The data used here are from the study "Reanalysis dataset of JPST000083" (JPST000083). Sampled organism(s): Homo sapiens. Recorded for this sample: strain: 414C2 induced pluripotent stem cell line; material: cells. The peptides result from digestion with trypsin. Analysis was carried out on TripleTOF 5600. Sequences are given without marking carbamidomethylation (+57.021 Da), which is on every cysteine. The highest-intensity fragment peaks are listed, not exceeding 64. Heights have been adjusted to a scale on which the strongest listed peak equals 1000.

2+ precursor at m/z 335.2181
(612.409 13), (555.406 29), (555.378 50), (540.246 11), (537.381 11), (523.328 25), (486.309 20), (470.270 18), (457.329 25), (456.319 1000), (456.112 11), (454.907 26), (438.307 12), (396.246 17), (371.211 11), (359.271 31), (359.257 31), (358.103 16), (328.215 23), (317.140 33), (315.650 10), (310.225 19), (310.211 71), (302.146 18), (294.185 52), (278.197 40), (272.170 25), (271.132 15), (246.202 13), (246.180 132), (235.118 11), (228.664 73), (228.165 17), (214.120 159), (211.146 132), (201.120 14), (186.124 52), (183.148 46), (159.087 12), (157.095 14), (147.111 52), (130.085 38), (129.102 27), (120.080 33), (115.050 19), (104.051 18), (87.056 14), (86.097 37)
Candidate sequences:
1. GGVPLVK [0.99]
Elemental formula: C31H56N8O8 | Error: -0.7 ppm | Share of listed intensity explained: 78% | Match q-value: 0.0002 | Neutral mass: 668.422 Da
Assigned peaks:
86.097	imm L/I
87.056	a(2)
115.050	b(2)
129.102	y(1)-H2O
130.085	y(1)-NH3
147.111	y(1)
183.148	int PL-CO
186.124	a(3)
211.146	int PL
214.120	b(3)
228.664	y(4)++
246.180	y(2)
278.197	y(5)++
310.211	int VPL
359.271	y(3)
438.307	y(4)-H2O
456.319	y(4)
523.328	b(6)
555.378	y(5)
612.409	y(6)